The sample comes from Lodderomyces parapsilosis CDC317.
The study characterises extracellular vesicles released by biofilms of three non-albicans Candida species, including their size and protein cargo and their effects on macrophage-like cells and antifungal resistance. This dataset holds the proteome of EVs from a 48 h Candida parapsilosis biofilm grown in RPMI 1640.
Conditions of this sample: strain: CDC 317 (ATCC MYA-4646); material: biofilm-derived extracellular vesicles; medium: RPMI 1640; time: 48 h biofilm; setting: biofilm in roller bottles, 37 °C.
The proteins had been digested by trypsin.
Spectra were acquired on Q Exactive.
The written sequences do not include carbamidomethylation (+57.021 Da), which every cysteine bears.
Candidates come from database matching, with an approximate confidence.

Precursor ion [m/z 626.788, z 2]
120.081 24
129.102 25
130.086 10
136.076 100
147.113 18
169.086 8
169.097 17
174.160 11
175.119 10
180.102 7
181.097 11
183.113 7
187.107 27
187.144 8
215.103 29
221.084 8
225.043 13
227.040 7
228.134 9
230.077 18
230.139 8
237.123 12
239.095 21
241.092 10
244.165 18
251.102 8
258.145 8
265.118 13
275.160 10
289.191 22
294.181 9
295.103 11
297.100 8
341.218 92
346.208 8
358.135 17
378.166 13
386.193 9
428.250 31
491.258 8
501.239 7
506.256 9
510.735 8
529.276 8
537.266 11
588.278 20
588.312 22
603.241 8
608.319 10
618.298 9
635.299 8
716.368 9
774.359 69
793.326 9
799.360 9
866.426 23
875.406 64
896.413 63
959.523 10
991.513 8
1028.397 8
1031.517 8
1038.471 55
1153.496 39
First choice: VDYTWCSPPK, near certain
PTMs: only the fixed ones
Monoisotopic mass: 1251.5594 Da
Explained intensity: 54%
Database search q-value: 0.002
Protein: MARVEL domain-containing protein (CPAR2_807950, G8BB22)
Position in protein: 201-210
Species: Candida parapsilosis
Cleavage: one end was not made by the enzyme
Residues whose order the peaks leave open: none
Peak identities:
136.076 → Imm-Y
341.218 → y3+
774.359 → y6+
875.406 → y7+
1038.471 → y8+
1153.496 → y9+
428.250 → y4+
215.103 → b2+
187.107 → a2+
129.102 → y1-H2O+
588.278 → y5+
244.165 → y2+
147.113 → y1+
378.166 → b3+
265.118 → YT internal
237.123 → YT-CO internal
130.086 → y1-NH3+
510.735 → y8-H2O++